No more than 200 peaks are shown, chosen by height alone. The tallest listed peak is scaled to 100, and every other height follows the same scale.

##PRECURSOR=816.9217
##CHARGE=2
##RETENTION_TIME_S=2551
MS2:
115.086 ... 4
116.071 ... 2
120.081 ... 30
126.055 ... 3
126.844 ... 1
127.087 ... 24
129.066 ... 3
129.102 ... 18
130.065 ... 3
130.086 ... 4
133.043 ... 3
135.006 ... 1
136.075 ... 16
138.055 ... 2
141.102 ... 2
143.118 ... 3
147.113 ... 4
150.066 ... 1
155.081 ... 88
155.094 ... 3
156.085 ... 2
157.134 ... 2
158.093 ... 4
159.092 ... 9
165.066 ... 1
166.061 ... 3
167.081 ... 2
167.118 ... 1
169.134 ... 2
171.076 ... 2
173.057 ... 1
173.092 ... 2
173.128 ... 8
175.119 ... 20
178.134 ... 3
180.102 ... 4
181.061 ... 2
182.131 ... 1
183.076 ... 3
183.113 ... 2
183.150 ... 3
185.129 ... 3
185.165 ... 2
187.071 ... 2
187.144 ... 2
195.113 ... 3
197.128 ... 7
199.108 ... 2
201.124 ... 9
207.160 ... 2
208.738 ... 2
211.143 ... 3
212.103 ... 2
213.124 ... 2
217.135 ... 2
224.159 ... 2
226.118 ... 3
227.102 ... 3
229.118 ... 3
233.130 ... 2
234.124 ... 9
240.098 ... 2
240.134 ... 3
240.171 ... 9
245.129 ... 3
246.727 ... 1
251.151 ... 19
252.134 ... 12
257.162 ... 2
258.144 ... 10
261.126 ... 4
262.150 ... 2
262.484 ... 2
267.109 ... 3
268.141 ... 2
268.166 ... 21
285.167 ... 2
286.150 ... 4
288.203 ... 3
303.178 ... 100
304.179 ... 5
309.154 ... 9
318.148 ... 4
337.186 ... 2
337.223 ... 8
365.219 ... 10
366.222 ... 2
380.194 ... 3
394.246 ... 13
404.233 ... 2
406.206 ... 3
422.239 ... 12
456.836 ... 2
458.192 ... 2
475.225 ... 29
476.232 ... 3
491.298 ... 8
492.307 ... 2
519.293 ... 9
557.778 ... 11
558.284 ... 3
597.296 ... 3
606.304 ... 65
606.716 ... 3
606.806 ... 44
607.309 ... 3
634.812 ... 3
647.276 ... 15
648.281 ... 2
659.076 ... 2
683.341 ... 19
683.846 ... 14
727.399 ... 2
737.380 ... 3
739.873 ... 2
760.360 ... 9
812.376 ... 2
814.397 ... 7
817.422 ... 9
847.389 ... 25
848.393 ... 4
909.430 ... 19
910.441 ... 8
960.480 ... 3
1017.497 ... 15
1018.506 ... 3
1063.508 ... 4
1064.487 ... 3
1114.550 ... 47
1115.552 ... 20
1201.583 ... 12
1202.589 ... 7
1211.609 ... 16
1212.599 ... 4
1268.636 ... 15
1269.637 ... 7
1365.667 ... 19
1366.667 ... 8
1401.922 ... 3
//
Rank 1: PGLPGPPGLSIGDGDQR
Estimated probability: 0.99
Formula: C70H113N21O24
Mass error: +1.3 ppm
Intensity explained: 70%
Backbone bonds with an ion: 13 of 16
Peak annotations:
y1: 175.12
y2: 303.18
y4: 475.23
y6: 647.28
y7: 760.36
y8: 847.39
y9: 960.48
y10: 1017.50
y11: 1114.55
y11²⁺: 557.78
y12: 1211.61
y12²⁺: 606.30
y13: 1268.64
y13²⁺: 634.81
y14: 1365.67
y14²⁺: 683.34
b2: 155.08
b3: 268.17
b4: 365.22
b5: 422.24
b6: 519.29
y1-NH3: 158.09
y2-H2O: 285.17
y2-NH3: 286.15
y12-H2O²⁺: 597.30
b5-H2O: 404.23
a2: 127.09
a3: 240.17
a4: 337.22
a5: 394.25
a6: 491.30
internal-PP-CO: 167.12
internal-GD: 173.06
internal-LS-CO: 173.13
internal-LS-H2O: 183.11
internal-LP-CO: 183.15
internal-PP: 195.11
internal-LS: 201.12
internal-LP: 211.14
internal-GLS-H2O: 240.13
internal-PGP: 252.13
internal-GLS: 258.14
internal-GPPG: 309.15
internal-PGPPG: 406.21
b2 isotope: 156.09
y2 isotope: 304.18
b4 isotope: 366.22
y4 isotope: 476.23
y11²⁺ isotope: 558.28
y12²⁺ isotope: 606.81
y12²⁺ 2nd isotope: 607.31
y6 isotope: 648.28
y14²⁺ isotope: 683.85
y8 isotope: 848.39
y10 isotope: 1018.51
y11 isotope: 1115.55
y13 isotope: 1269.64
y14 isotope: 1366.67

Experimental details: Derived from Homo sapiens. The sample: health: Merkel cell carcinoma; material: extracellular vesicles (exosomes) from cell culture; strain: MCC13. The experiment used HCD for fragmentation.